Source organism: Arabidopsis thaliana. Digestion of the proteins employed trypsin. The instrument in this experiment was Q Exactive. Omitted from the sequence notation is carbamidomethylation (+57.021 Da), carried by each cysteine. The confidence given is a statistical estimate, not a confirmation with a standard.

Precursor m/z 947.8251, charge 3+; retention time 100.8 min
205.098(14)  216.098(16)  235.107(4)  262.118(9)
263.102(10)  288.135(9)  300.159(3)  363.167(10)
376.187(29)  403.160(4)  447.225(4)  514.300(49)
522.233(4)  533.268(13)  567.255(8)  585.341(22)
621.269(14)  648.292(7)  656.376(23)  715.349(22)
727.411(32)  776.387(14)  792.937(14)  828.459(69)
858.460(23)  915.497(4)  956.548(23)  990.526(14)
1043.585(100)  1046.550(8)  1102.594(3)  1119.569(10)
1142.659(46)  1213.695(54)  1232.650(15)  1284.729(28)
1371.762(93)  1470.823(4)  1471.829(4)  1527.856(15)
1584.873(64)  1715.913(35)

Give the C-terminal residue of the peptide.
Arginine (R).

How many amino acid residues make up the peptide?
Length: 28 residues.

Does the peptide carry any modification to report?
No, none.

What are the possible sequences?
GFTNFALDFLMGGVSAAVSKTAAAPIER
Confidence: confident

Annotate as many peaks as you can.
m/z 205.10: b2
m/z 216.10: internal-TN
m/z 235.11: internal-DF-28
m/z 262.12: internal-NF
m/z 263.10: internal-DF
m/z 288.14: b3-18
m/z 363.17: internal-FTN
m/z 376.19: internal-LDF
m/z 403.16: b4-17
m/z 447.23: internal-FALD
m/z 514.30: y4
m/z 567.26: b5
m/z 585.34: y5
m/z 621.27: b6-17
m/z 656.38: y6
m/z 727.41: y7
m/z 792.94: y17(2+)
m/z 828.46: y8
m/z 858.46: y18(2+)
m/z 956.55: y9
m/z 1043.59: y10
m/z 1102.59: y22(2+)
m/z 1142.66: y11
m/z 1213.70: y12
m/z 1284.73: y13
m/z 1371.76: y14
m/z 1470.82: y15
m/z 1471.83: y15 iso1
m/z 1527.86: y16
m/z 1584.87: y17
m/z 1715.91: y18